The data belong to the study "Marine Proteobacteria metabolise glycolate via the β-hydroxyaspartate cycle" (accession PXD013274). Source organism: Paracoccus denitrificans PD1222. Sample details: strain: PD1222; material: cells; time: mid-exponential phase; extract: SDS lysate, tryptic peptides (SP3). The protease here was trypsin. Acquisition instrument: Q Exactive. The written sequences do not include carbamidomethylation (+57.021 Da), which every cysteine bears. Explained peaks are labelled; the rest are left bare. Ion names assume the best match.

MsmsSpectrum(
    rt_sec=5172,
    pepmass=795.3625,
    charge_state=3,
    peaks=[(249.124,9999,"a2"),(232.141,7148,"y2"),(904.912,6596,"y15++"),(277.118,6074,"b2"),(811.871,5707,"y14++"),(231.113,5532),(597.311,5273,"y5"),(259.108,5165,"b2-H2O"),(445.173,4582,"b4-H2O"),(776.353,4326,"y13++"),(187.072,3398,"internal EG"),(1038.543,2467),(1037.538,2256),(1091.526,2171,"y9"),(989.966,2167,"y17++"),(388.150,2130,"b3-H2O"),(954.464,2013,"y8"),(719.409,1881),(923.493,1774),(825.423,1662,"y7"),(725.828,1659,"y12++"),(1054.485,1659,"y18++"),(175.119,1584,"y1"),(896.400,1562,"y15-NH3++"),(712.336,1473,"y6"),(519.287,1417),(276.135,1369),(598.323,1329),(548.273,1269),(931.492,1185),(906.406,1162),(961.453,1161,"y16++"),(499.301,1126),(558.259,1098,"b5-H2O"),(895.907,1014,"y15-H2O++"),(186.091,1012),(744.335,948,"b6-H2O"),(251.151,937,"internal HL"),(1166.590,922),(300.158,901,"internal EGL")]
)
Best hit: EFEGLWATCAQHEIDHLDGR
Posterior probability: 99%
Calculated mass: 2383.0651 Da
Mass error: +0.2 ppm
Explained intensity: 77%
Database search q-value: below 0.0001
From protein: Peptide deformylase (def, A1AZR5)
Taxon: Paracoccus denitrificans
Neutral mass: 2383.066 Da